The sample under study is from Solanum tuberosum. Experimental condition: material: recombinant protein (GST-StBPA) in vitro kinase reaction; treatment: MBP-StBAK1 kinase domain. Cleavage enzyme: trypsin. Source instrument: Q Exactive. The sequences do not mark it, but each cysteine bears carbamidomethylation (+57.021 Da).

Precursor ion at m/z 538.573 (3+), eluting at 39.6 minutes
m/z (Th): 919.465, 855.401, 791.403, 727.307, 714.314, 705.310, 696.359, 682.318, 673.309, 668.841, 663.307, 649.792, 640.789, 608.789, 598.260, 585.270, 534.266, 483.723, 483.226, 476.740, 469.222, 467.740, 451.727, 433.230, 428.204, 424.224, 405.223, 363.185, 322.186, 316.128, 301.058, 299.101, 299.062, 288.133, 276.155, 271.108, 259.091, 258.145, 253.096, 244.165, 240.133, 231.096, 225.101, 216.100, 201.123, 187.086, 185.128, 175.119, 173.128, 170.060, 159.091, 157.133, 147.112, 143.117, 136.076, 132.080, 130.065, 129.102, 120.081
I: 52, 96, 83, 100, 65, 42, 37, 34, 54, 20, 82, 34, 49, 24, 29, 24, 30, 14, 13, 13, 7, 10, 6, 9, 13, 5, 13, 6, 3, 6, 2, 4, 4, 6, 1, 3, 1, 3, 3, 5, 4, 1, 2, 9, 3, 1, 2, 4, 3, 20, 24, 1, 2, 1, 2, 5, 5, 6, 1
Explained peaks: {"727.307": "y5", "855.401": "y6", "791.403": "y6-CH4SO", "663.307": "y5-CH4SO", "714.314": "y10²⁺", "919.465": "y7-CH4SO", "640.789": "y9-H2O²⁺", "705.310": "y10-H2O²⁺", "682.318": "y10-CH4SO²⁺", "649.792": "y9²⁺", "534.266": "y4-CH4SO", "598.260": "y4", "585.270": "y8²⁺", "159.091": "W immonium", "483.723": "y7-NH3²⁺", "483.226": "y7-H2O²⁺", "428.204": "y6²⁺", "405.223": "y3-CH4SO", "469.222": "y3", "288.133": "a2", "316.128": "b2", "240.133": "internal KE-H2O", "175.119": "y1", "258.145": "internal KE", "322.186": "y2", "120.081": "F immonium", "231.096": "internal EE-CO", "259.091": "internal EE"}
Likeliest peptide: WEEWQKEEM[Oxidation]FR
Conf.: confident
Not ruled out: none in contention
Modified residues: oxidation on M9 | Calculated mass: 1612.6980 Da | Cleavages seen: 9 of 10 | Precursor neutral mass: 1612.697 Da